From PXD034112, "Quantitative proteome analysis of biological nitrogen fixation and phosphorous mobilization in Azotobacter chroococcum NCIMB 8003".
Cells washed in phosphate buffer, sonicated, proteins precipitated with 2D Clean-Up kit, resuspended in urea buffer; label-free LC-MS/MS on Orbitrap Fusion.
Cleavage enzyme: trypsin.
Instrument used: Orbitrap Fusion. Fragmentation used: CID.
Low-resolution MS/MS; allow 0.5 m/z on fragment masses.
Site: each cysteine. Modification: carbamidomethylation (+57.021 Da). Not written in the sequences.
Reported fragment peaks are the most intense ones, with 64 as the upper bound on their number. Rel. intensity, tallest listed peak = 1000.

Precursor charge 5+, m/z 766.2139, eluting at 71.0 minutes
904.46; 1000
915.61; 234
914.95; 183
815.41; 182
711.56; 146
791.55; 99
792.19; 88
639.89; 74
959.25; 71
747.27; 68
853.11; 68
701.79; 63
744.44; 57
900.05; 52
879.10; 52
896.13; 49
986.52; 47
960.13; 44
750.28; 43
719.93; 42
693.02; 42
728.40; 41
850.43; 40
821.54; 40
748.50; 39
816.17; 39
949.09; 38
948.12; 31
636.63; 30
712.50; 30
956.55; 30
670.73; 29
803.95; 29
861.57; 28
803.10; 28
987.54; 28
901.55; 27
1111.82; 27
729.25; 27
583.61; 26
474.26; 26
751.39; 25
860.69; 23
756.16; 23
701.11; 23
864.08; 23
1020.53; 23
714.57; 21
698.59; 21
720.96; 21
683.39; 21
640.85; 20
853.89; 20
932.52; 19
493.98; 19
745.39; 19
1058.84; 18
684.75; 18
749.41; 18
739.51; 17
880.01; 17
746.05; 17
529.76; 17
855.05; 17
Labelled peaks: 711.56: y12++; 791.55: y22+++; 815.41: y23+++; 901.55: y8; 914.95: y26+++; 986.52: b9; 987.54: b9 13C
Match: TLTDNEAKIVGELAAAQGKPVDIAGYYHPNVE(+14.02)LTSK (0.30); or something unlisted (0.70)
Measured neutral mass: 3826.033 Da